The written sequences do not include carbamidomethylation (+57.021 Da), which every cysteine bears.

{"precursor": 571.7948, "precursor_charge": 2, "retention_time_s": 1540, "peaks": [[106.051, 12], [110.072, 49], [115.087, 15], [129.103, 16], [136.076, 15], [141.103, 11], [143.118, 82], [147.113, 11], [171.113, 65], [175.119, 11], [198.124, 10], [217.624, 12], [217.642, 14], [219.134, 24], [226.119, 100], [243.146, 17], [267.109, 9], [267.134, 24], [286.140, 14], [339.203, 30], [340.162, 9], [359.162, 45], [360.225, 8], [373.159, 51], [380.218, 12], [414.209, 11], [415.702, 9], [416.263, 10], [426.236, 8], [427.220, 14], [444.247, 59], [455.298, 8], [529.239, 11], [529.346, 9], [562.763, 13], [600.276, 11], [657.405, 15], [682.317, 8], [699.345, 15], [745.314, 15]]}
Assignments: 106.05 y1, 143.12 a2, 171.11 b2, 219.13 y2, 286.14 b3, 339.20 PQL internal, 414.21 NGK[GG] internal, 426.24 y4-H2O, 427.22 y4-NH3, 444.25 y4, 529.24 DNGK[GG] internal, 682.32 b6-NH3, 699.35 b6
Best match: VADNGK[GG]PQLS
Est. probability: 99%
Not ruled out: -
Explained intensity: 40%
Cleavages seen: 5 of 9
Source protein: Protocadherin Fat 1 (FAT1, Q14517)
Residues: 3517-3526
Measured neutral mass: 1141.575 Da
Cleavage: one end was not made by the enzyme
Residues whose order the peaks leave open: V1-A2, N4-K6, P7-Q8

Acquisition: Source species: Homo sapiens. Sample details: strain: U2OS; material: cells; treatment: MG132 (proteasome inhibitor); dose: 10 µM; time: 4 h; medium: DMEM with 10% fetal bovine serum; extract: diGly (K-ε-GG) antibody enrichment; fraction: pool P2. The enzyme used for digestion was trypsin. How were the spectra acquired? On Q Exactive, using HCD.